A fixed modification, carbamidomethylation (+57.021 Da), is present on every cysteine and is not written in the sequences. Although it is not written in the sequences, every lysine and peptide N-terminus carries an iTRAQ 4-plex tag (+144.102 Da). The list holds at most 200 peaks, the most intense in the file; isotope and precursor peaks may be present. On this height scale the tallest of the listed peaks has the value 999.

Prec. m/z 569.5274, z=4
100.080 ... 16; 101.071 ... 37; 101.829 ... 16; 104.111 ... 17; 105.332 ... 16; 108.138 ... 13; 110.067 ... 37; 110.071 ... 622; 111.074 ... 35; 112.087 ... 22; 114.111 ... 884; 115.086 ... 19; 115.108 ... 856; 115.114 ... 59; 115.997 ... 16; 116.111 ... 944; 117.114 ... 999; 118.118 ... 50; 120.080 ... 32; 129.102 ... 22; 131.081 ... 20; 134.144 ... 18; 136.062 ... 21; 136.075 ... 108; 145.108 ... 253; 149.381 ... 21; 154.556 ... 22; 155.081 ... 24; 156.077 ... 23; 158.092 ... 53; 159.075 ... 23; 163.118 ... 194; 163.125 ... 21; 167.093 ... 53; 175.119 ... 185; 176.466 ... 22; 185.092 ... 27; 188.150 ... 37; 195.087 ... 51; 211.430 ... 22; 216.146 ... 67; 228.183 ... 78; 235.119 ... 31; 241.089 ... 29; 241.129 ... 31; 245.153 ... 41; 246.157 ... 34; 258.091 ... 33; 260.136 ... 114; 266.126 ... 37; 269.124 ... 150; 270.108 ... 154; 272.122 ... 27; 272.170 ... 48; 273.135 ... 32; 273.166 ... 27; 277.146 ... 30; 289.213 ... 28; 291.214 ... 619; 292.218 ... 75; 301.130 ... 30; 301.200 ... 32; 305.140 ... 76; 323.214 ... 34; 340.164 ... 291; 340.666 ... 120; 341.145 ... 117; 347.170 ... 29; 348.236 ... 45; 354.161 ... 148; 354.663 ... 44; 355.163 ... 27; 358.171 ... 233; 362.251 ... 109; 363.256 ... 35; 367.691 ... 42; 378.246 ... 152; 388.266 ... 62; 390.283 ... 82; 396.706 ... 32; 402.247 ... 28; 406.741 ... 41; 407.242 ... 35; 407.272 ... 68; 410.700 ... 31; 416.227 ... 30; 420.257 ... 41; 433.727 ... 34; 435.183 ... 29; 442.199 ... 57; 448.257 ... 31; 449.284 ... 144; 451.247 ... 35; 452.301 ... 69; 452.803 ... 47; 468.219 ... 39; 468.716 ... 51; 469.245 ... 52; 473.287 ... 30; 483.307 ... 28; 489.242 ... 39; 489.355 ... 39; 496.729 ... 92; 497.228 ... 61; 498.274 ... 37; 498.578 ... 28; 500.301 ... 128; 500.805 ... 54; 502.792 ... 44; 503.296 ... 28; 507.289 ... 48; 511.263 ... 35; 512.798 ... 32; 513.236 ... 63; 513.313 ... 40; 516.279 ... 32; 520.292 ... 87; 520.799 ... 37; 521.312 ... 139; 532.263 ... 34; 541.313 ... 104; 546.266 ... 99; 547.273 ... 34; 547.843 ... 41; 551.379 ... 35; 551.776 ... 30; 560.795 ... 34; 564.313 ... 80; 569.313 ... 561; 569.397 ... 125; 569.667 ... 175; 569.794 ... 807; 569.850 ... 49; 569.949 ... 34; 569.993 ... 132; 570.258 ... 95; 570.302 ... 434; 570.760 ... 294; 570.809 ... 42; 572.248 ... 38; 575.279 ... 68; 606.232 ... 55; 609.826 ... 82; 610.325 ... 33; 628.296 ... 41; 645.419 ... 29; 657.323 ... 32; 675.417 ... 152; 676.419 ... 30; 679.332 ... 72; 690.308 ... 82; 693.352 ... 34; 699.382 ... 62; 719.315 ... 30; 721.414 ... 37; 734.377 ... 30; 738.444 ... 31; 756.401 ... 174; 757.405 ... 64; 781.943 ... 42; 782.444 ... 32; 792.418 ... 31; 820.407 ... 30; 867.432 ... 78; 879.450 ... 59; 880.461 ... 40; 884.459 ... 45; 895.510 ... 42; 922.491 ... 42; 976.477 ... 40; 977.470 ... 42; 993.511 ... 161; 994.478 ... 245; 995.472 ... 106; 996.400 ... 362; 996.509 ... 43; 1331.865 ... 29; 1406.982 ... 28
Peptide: CHAGHLN(+0.98)GVYHQGGTYSK, 0.98
Modified residues: deamidation on N7
Elemental formula: C93[13C]6H147N29[15N]2O29S
Bond coverage: 15 of 17
From protein: Fibrinogen gamma chain (Fgg, Q8VCM7)
Position in protein: 364-381
Protein's organism: Mus musculus
Neutral mass: 2274.080 Da
Fragment annotation: {"101.071": "imm(Q)", "110.071": "imm(H)", "111.074": "imm(H) 13C", "114.111": "reporter", "115.108": "reporter", "115.114": "reporter", "116.111": "reporter", "117.114": "reporter", "118.118": "reporter 13C", "136.075": "imm(Y)", "145.108": "whole tag", "266.126": "internal-HAG", "272.122": "internal-N(+0.98)GV", "277.146": "a1", "291.214": "y1", "292.218": "y1 13C", "305.140": "b1", "354.161": "b5++", "354.663": "b5++ 13C", "355.163": "b5++ 13C2", "378.246": "y2", "410.700": "b6++", "433.727": "y7-H2O++", "442.199": "b2", "468.219": "b7++", "496.729": "b8++", "497.228": "b8++ 13C", "511.263": "y8++", "513.236": "b3", "541.313": "y3", "546.266": "b9++", "699.382": "y5", "756.401": "y6", "757.405": "y6 13C", "820.407": "b6", "867.432": "y7-NH3", "884.459": "y7", "977.470": "y17-NH3++"}

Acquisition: The specimen is from Mus musculus. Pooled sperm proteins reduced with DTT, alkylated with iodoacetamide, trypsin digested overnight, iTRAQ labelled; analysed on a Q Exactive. Sample details: material: sperm; itraq mix: Cmtm4 knockout and wild type. The peptides result from digestion with trypsin. Measured on Q Exactive.